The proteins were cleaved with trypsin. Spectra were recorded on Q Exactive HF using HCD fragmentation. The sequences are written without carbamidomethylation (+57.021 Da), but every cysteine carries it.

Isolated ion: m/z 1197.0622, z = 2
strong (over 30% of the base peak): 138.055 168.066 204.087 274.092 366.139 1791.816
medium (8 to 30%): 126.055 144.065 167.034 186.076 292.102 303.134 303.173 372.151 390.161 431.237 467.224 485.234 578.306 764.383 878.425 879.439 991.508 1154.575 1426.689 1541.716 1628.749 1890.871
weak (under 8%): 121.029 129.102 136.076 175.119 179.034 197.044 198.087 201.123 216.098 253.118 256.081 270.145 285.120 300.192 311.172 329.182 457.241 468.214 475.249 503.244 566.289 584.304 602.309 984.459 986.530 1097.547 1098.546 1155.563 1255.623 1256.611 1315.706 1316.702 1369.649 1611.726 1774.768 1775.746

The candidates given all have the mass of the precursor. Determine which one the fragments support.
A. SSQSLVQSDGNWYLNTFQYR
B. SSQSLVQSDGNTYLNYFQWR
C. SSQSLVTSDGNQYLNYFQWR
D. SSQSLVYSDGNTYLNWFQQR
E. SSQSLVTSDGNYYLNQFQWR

SSQSLVYSDGNTYLNWFQQR, choice D.

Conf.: very high, 98%
Identified fragments:
* 175.119 = y1
* 303.173 = y2
* 431.237 = y3
* 578.306 = y4
* 764.383 = y5
* 878.425 = y6
* 991.508 = y7
* 1154.575 = y8
* 1255.623 = y9
* 1369.649 = y10
* 1426.689 = y11
* 1541.716 = y12
* 1628.749 = y13
* 1791.816 = y14
* 1890.871 = y15
* 303.134 = b3
* 390.161 = b4
* 503.244 = b5
* 602.309 = b6
* 1774.768 = y14-NH3
* 285.120 = b3-H2O
* 372.151 = b4-H2O
* 485.234 = b5-H2O
* 584.304 = b6-H2O
* 1611.726 = b15-H2O
* 475.249 = a5
* 300.192 = int(SLV)
* 311.172 = int(QSL-H2O)
* 329.182 = int(QSL)
* 136.076 = imm. Y